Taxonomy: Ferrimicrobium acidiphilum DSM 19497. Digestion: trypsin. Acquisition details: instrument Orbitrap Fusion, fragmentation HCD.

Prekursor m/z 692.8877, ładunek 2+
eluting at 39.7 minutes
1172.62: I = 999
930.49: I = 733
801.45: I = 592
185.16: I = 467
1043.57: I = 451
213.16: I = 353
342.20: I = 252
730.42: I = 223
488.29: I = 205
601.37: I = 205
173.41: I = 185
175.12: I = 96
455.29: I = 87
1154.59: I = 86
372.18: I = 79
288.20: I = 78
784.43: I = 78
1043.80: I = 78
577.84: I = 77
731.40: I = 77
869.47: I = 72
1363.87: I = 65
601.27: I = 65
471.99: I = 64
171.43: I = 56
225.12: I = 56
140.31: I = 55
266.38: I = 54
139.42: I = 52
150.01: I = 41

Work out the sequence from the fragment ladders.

Precursor record: m/z 692.8877 | charge 2+ | neutral mass 1383.761 Da.

y series from the C-terminal end, starting value H2O + H+ (19.018):
y1 175.12: +156.10 = R
y2 288.20: +113.08 = L/I
y4 488.29: +200.09 = possibly A + E (order not shown)
y5 601.37: +113.08 = L/I
y6 730.42: +129.05 = E
y7 801.45: +71.03 = A
y8 930.49: +129.04 = E
y9 1043.57: +113.08 = L/I
y10 1172.62: +129.05 = E
MH+ - last y ion: 212.15 = possibly L/I + V (order not shown)

b series | from N-terminus | start H+ (1.007):
b2 213.16: +212.15 = possibly L/I + V (order not shown)
b3 342.20: +129.04 = E
b4 455.29: +113.09 = L/I

These singly charged ions give only part of the sequence: [212.15 Da]ELEAEL[200.09 Da]LR. L is written for L/I.

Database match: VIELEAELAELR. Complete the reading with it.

Gap 212.15 -> VI (212.152)
Gap 200.09 -> AE (200.080)
Calculated mass 1383.761 Da; observed 1383.761 Da.

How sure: 0.99
Peaks accounted for: y1 +R = 175.12, y2 +L = 288.20, y4 +AE = 488.29, y5 +L = 601.37, y6 +E = 730.42, y7 +A = 801.45, y8 +E = 930.49, y9 +L = 1043.57, y10 +E = 1172.62, b2 +VI = 213.16, b3 +E = 342.20, b4 +L = 455.29, y7-NH3 = 784.43, a2 = 185.16, ELE internal = 372.18